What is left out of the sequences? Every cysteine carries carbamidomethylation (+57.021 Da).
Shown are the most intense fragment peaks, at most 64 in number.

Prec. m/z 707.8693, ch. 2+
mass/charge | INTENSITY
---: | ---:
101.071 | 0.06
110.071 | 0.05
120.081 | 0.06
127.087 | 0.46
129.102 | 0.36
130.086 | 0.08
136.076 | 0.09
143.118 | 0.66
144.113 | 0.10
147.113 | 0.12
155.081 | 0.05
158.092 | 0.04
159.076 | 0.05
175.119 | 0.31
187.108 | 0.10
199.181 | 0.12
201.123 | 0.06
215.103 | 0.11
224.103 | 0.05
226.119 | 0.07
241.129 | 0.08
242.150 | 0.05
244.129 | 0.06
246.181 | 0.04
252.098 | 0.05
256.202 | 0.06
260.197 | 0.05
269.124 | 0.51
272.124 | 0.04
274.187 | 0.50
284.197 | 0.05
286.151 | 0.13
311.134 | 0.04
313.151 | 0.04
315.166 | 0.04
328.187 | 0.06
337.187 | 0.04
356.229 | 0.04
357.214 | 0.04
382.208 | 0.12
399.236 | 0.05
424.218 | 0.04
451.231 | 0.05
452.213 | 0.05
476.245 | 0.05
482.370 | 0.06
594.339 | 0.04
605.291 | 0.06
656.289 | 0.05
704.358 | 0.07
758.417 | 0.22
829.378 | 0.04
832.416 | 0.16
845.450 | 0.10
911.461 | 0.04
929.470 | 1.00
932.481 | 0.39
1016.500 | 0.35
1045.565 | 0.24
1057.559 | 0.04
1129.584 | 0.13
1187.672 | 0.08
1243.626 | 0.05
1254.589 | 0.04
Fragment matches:
y1+ 175.119
y2+ 274.187
y4+ 476.245
y5+ 605.291
y6+ 704.358
y8+ 832.416
y9+ 929.470
y10+ 1016.500
y11+ 1129.584
y12+ 1243.626
b2+ 286.151
b3+ 399.236
y1-NH3+ 158.092
y9-H2O+ 911.461
b2-NH3+ 269.124
b3-NH3+ 382.208
a1+ 144.113
int PG-CO 127.087
int PG 155.081
int DV-CO 187.108
int LS 201.123
int DV 215.103
int PGA 226.119
int SPGA 313.151
int NLS 315.166
Proposed sequence: [+43.0058]-KNLSPGAVESDVR
Confidence in the match: near certain, 98%
Modified residues: carbamylation on the N-terminus
Chemical formula: C58H99N19O22
Matched intensity: 55%
Bond coverage: 10 of 12
From protein: Coatomer subunit alpha (COPA, P53621)
Residues: 170-182
Species: Homo sapiens

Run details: Species: Homo sapiens. Sample conditions: clinical group: histologically normal; time: adult; material: CD4+ T cells; extract: SDS-PAGE gel protein fractionation; method: gel fractionation, LTQ Orbitrap Velos; fraction: 37. Protease used: trypsin. Spectra were acquired by HCD fragmentation.